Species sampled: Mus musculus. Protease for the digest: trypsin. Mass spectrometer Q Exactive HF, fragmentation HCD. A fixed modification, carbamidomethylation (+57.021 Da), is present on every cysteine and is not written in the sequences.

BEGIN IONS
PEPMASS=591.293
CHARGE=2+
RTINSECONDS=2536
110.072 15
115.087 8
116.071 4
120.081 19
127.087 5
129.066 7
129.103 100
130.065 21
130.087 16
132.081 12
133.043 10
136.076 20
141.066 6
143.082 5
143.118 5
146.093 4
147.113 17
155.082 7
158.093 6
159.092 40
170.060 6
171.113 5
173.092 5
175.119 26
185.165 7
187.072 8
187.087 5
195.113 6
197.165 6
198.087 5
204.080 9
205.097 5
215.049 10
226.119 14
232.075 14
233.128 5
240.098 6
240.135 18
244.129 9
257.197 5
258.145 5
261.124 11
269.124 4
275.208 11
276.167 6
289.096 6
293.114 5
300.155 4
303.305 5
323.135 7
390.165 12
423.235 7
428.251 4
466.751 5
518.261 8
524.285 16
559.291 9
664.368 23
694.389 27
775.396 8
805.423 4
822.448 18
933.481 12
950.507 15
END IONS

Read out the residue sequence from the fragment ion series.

The uncharged mass of the precursor at m/z 591.293 (2+) is 1180.571 Da.

y series, C-terminal end first, starting from the mass of water plus a proton (19.018):
y1 175.119: +156.101 = R
y2 276.167: +101.048 = T
y3 423.235: +147.068 = F
y4 524.285: +101.050 = T
y6 694.389: +170.104 = possibly A + V, or G + L/I (order not shown)
y7 822.448: +128.059 = Q
y8 950.507: +128.059 = Q
Last y ion to whole peptide (MH+): 231.07 = possibly A + C(+57.02) (order not shown)

So far the sequence reads <231.07>QQ<170.104>TFTR, with masses in place of the unread parts.

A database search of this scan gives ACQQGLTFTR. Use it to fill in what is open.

- AC[+57.0215]: calculated 231.068, observed 231.07
- GL: calculated 170.106, observed 170.104
Whole peptide: calculated 1180.566 Da, measured 1180.571.

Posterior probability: 0.99
Labelled peaks: 694.389 y6, 175.119 y1, 120.081 imm F, 822.448 y7, 524.285 y4, 950.507 y8, 232.075 b2, 933.481 y8-NH3, 133.043 imm C(cam), 204.080 a2, 423.235 y3, 276.167 y2, 158.093 y1-NH3, 466.751 y8-H2O²⁺, 805.423 y7-NH3